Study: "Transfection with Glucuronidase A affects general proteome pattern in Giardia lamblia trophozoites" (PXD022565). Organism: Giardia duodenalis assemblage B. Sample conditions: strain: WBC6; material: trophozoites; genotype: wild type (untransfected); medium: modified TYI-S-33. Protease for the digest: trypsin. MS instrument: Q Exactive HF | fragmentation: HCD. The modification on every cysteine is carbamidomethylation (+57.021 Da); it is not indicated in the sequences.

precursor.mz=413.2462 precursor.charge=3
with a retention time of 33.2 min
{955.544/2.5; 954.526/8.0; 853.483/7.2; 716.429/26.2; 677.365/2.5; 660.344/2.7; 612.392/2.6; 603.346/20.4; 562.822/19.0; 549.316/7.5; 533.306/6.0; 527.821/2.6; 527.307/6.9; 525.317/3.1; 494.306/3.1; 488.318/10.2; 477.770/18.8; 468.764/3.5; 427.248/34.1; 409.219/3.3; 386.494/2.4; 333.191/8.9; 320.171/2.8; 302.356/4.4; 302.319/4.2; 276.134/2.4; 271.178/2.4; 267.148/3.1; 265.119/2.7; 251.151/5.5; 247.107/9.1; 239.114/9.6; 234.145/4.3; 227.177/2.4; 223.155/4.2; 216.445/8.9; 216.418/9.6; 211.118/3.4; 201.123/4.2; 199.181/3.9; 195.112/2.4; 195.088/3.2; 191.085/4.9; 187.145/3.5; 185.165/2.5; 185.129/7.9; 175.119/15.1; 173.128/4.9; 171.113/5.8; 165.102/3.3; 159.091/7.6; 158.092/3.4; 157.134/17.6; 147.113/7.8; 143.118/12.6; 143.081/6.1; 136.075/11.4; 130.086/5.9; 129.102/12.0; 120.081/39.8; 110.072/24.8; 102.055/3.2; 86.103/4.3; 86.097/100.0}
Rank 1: IAVTHLDTVLR
Certainty: high, 99%
PTMs: none
Formula: C55H96N16O16
Precursor error: -1.8 ppm
Backbone bonds with an ion: 8 of 10
Observed mass: 1236.717 Da
Annotation:
m/z 86.097: L/I immonium
m/z 110.072: H immonium
m/z 143.118: internal AV-CO
m/z 157.134: a(2)
m/z 158.092: y(1)-NH3
m/z 171.113: internal AV
m/z 173.128: internal VT-CO
m/z 175.119: y(1)
m/z 185.129: b(2)
m/z 201.123: internal VT
m/z 211.118: internal TH-CO
m/z 223.155: internal HL-CO
m/z 239.114: internal TH
m/z 251.151: internal HL
m/z 271.178: y(2)-NH3
m/z 409.219: internal AVTH
m/z 427.248: y(7)²⁺
m/z 468.764: y(8)-H2O²⁺
m/z 477.770: y(8)²⁺
m/z 488.318: y(4)
m/z 527.307: y(9)²⁺
m/z 562.822: y(10)²⁺
m/z 603.346: y(5)
m/z 716.429: y(6)
m/z 853.483: y(7)
m/z 954.526: y(8)